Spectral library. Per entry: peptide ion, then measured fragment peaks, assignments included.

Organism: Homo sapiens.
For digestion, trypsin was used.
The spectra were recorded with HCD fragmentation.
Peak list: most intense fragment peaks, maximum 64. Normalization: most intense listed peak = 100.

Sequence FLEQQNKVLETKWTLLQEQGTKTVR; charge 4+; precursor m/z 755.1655
215.14 12 internal TL
226.12 7
230.15 16 internal TK
233.16 100 a2
240.10 17 internal EQ-H2O
258.11 11 internal EQ
261.16 38 b2
375.23 19 y3
383.21 7
386.72 19 y7-NH3++
387.22 6 y10+++
459.75 7 y8++
480.27 10
503.33 11 y4
515.27 13 y9-NH3++
523.78 11 y9++
580.32 18 y10++
604.37 16 y5
628.34 9
636.87 21 y11++
637.36 12
661.40 64 y6
687.39 37 y12++
725.39 6
726.39 15
727.38 15
746.40 6
749.70 13
750.91 12 p-NH3++++
751.66 9
771.92 11 y13-NH3++
772.42 15 y7-NH3
780.43 58 y13++
789.45 52 y7
791.44 12 y20+++
823.44 6
828.45 11
839.42 11
844.48 13 y14++
871.49 20
871.81 13
886.47 11
908.48 10
913.46 15
913.82 11
914.15 29
918.49 65 y8
920.17 31
959.52 16 y16++
969.51 6 b8-H2O
970.51 11 b8-NH3
987.52 23 b8
1016.06 7 y17++
1016.57 18
1029.52 13 y9-NH3
1046.56 60 y9
1065.59 11 y18++
1100.61 15 b9
1159.65 32 y10
1229.65 6 b10
1230.65 7 b10 iso1
1272.72 18 y11
1312.71 10
1373.78 20 y12
Est. probability: 99%

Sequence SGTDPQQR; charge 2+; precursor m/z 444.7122
113.07 1
117.07 5 a2
127.09 1
129.07 1
129.10 4
130.09 1
141.07 3 internal GT-H2O
143.12 2
145.06 10 b2
147.11 2
158.09 2 y1-NH3
159.08 2 internal GT
171.08 2
175.12 8 y1
181.06 3
184.11 4
185.09 1
189.09 2 internal TD-CO
190.05 2
199.07 5 internal TD-H2O
200.10 7
201.09 1
216.10 1
217.08 5 internal TD
218.11 2 a3
226.12 5 internal PQ
228.10 6 b3-H2O
242.15 1
246.11 5 b3
248.16 1
256.09 5 internal GTD-H2O
256.13 3 y4-NH3++
264.65 18 y4++
271.14 2
274.10 1 internal GTD
283.64 1
286.15 4 y2-NH3
289.16 3
297.12 1
303.18 5 y2
304.64 2
317.11 1
322.16 2 y5++
343.12 4 b4-H2O
354.18 2 internal PQQ
359.03 1
361.13 3 b4
392.19 5 y7-H2O++
396.20 1
414.21 3 y3-NH3
431.24 8 y3
493.25 1
510.28 1 y4-H2O
511.26 6 y4-NH3
528.29 100 y4
532.25 1
536.27 1
643.32 11 y5
645.33 2
744.36 5 y6
759.37 3
801.39 4 y7
Est. probability: 99%

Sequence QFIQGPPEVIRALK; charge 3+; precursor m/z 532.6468
101.07 29 a1
120.08 10 imm F
127.09 19 internal GP-CO
130.09 15 y1-NH3
131.12 10
136.08 7
147.11 21 y1
155.08 20 internal GP
179.62 6
186.09 10 internal QG
228.13 23
231.11 28
233.17 10
234.14 6
242.15 12 internal IQ
248.14 44 a2
256.70 7
258.12 16 b2-H2O
259.11 8 b2-NH3
276.13 38 b2
278.65 12
286.66 6
372.19 10 b3-NH3
389.22 15 b3
442.91 10
463.29 22 y8++
484.75 6
487.34 12 y4
509.80 6
511.82 85 y9++
526.64 30 p-H2O+++
540.33 49 y10++
556.29 40 b5-H2O
556.48 7
574.31 13 b5
576.92 6
587.50 6
595.36 21 y11-H2O++
595.85 59 y11-NH3++
598.02 7
600.42 15 y5
604.36 33 y11++
647.38 6
660.91 13 y12++
699.49 18 y6
716.41 11 b13-H2O++
717.57 9
722.34 6
723.41 16
734.75 6
767.08 9
797.79 6
828.53 27 y7
873.83 6
879.44 7 b8-H2O
925.58 100 y8
950.55 7
993.93 8
1045.06 10
1079.65 27 y10
1373.00 6
1475.69 6
1507.24 9
1545.32 7
Est. probability: 99%

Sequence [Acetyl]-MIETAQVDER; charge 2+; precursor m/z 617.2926
101.07 12 imm Q
102.06 13 imm E
104.05 17 imm M
112.09 3 imm R-NH3
120.07 3
120.08 14
129.10 15
133.04 3
136.08 15
143.12 4
145.10 3 internal TA-CO
146.06 16 a1
147.11 8
158.09 3 y1-NH3
159.09 4
171.11 9
173.09 9 internal TA
173.13 3
174.06 10 b1
175.12 45 y1
183.11 3
185.09 6
186.09 4
197.13 6
200.10 7 internal AQ
201.12 11
213.09 8
215.14 34 internal IE-CO
217.08 3 internal DE-CO
226.12 7
229.12 3
238.12 6
243.13 47 internal IE
245.08 3 internal DE
246.16 7
262.15 10
287.14 41 b2
301.15 9 internal TAQ
304.16 100 y2
326.17 18 internal IET-H2O
344.18 3 internal IET
382.21 3
402.16 3 y3-NH3
410.20 4
416.18 7 b3
419.19 18 y3
499.22 9 b4-H2O
509.27 3
517.23 3 b4
518.26 21 y4
570.25 4 b5-H2O
605.29 7
629.29 7 y5-NH3
646.32 27 y5
706.34 19
717.35 37 y6
719.37 5
801.37 3 y7-NH3
818.40 73 y7
849.39 6
929.43 22 y8-H2O
947.26 3
947.44 54 y8
1060.51 7
Est. probability: 99%